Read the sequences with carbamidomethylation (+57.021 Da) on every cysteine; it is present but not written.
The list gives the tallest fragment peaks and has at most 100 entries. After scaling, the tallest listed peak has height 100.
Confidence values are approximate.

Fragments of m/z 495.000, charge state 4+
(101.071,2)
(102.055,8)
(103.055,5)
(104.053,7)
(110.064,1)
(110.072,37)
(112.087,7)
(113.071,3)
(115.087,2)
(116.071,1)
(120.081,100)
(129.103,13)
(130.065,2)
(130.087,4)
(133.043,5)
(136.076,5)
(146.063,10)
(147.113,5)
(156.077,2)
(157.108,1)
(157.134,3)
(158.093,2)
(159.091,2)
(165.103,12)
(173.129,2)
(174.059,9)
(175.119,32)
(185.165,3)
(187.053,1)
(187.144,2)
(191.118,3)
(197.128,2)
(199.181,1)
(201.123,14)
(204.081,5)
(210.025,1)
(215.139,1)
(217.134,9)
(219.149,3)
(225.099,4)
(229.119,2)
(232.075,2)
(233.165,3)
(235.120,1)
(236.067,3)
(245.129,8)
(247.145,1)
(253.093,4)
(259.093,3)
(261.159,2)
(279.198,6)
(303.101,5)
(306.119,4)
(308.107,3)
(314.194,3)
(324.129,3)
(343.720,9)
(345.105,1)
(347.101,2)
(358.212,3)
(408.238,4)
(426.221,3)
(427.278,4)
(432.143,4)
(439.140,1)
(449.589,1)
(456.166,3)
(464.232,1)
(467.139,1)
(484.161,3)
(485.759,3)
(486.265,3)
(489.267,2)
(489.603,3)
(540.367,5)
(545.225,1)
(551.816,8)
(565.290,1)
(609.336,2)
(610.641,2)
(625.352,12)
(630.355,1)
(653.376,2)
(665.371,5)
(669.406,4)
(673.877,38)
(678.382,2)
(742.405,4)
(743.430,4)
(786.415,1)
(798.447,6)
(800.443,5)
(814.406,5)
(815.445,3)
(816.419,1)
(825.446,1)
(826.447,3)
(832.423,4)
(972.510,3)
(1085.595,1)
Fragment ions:
mz,ion
175.12,y1 +R
426.22,y3 +HN
551.82,y8^2
625.35,y9^2 +F
673.88,y10^2 +P
449.59,y10^3
742.41,y11^2 +H
610.64,y14^3 +CAD
308.11,b2 +FC
157.11,y1-H2O
158.09,y1-NH3
565.29,y4-NH3
678.38,y5-NH3
825.45,y6-NH3
972.51,y7-NH3
1085.60,y8-NH3
665.37,y10-NH3^2
204.08,int CA-CO
217.13,int PF-CO
225.10,int DH-CO
232.08,int CA
233.17,int FL-CO
235.12,int HP
245.13,int PF
253.09,int DH
261.16,int FL
324.13,int ADH
347.10,int CAD
358.21,int PFL
484.16,int CADH
110.07,immonium H
112.09,immonium R-NH3
120.08,immonium F
133.04,immonium C(cam)
Best match: FCADHPFLFFIRHNR
Probability: 99%
Other candidates: none
Theoretical neutral mass: 1975.9628 Da
Cleavages seen: 8 of 14
From protein: Serpin B9 (SERPINB9, P50453)
Protein's organism: Homo sapiens
Observed mass: 1975.971 Da
Residues the ladder does not order: A3-D4, L8-R12, H13-N14

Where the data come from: Taxon: Homo sapiens. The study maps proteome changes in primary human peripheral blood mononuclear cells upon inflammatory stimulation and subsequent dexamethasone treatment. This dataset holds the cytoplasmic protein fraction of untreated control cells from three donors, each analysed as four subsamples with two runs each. The sample: material: peripheral blood mononuclear cells; treatment: untreated control; extract: cytoplasmic proteins; method: LC-MS/MS, Q Exactive. Proteins were digested with trypsin. Fragmentation method: HCD.